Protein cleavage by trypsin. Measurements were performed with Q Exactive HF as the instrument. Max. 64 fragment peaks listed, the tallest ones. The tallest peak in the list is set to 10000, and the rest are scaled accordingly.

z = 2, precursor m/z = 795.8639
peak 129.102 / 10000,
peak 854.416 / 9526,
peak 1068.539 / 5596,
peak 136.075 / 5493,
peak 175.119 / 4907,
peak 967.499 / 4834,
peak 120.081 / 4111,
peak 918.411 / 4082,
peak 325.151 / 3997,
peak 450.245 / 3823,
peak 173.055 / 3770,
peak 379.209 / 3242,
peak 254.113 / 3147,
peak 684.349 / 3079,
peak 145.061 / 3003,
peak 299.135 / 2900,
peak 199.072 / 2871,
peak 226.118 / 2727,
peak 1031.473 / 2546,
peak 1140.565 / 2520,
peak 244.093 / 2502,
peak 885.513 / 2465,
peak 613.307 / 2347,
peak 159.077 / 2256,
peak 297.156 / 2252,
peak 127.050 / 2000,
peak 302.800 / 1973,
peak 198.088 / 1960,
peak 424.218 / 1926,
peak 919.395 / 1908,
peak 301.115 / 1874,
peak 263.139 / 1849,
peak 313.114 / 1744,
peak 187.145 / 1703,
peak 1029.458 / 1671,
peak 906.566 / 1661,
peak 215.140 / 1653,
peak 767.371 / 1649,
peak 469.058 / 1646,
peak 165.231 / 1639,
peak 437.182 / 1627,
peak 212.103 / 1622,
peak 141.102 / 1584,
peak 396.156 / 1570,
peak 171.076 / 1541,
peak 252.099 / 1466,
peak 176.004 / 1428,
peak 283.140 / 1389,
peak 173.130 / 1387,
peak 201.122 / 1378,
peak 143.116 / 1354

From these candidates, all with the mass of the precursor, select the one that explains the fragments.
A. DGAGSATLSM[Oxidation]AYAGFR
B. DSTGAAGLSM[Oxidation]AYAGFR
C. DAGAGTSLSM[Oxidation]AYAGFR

(A)

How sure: very high
Fragment ions:
imm. F	120.081
imm. Y	136.075
a2	145.061
b2	173.055
y1	175.119
b3	244.093
b4	301.115
y3	379.209
y4	450.245
y5	613.307
y6	684.349
y8-CH4SO	854.416
y8	918.411
y9-CH4SO	967.499
y10-CH4SO	1068.539